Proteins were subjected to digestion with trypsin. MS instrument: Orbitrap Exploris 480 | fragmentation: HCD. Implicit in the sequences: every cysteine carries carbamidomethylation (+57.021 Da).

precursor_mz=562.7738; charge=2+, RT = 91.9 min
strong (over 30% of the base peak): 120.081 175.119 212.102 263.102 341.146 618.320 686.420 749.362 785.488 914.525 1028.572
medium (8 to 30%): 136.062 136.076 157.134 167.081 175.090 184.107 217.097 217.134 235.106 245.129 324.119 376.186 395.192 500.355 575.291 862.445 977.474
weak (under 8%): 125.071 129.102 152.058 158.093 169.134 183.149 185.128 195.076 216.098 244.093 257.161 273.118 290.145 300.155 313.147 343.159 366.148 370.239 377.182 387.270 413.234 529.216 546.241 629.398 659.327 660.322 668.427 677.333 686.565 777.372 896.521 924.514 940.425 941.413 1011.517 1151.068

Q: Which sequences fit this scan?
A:
1. FDLMSQLDR 99%

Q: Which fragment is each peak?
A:
120.081	immonium F
158.093	y1-17
175.119	y1
235.106	a2
263.102	b2
273.118	y2-17
290.145	y2
376.186	b3
618.320	y5
749.362	y6
862.445	y7
977.474	y8

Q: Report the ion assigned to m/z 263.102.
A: Peak at m/z 263.102, assigned b2: the first 2 residues (FD), charge 1+.

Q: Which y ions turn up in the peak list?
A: y1, y2, y5, y6, y7 and y8.

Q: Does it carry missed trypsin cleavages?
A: None present.